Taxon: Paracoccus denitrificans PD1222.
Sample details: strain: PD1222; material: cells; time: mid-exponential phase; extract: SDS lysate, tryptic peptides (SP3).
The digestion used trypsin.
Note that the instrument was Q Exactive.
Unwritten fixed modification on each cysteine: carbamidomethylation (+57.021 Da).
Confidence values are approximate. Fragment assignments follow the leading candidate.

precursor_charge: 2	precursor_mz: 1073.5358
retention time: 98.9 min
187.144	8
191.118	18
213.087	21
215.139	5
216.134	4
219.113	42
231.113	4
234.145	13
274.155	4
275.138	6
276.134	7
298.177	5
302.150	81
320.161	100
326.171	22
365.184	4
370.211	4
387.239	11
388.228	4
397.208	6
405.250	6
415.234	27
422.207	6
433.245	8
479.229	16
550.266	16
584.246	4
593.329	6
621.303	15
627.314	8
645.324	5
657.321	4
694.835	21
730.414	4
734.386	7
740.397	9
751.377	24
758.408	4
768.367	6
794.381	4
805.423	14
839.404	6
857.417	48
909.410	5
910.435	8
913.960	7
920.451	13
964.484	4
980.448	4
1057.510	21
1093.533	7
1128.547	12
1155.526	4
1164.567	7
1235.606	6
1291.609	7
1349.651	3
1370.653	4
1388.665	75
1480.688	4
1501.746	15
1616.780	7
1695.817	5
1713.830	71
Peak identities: 234.15: y2, 365.18: y3, 422.21: y4, 479.23: y5, 550.27: y6, 621.30: y7, 734.39: y8, 805.42: y9, 920.45: y10, 1057.51: y11, 1128.55: y12, 1291.61: y13, 1388.67: y14, 694.84: y14(2+), 1501.75: y15, 751.38: y15(2+), 1616.78: y16, 1713.83: y17, 857.42: y17(2+), 913.96: y18(2+), 964.48: y19(2+), 219.11: b2, 320.16: b3, 433.25: b4, 645.32: b6, 758.41: b7, 216.13: y2-H2O, 1370.65: y14-H2O, 1695.82: y17-H2O, 302.15: b3-H2O, 415.23: b4-H2O, 627.31: b6-H2O, 740.40: b7-H2O, 191.12: a2, 405.25: a4, 730.41: a7, 187.14: internal-TL-CO, 213.09: internal-PD, 215.14: internal-TL, 326.17: internal-LPD, 584.25: internal-PYAHD, 657.32: internal-PDLPYA
Hits:
1. AFTLPDLPYAHDALAAGGMSK: 0.99
PTMs: none
Calculated monoisotopic mass: 2145.0565 Da
Explained intensity: 87%
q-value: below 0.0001
Protein: Superoxide dismutase (Pden_0518, A1AZD6)
Position in protein: 2-22
Protein's organism: Paracoccus denitrificans
Stretches of unproven order: A1-F2, S20-K21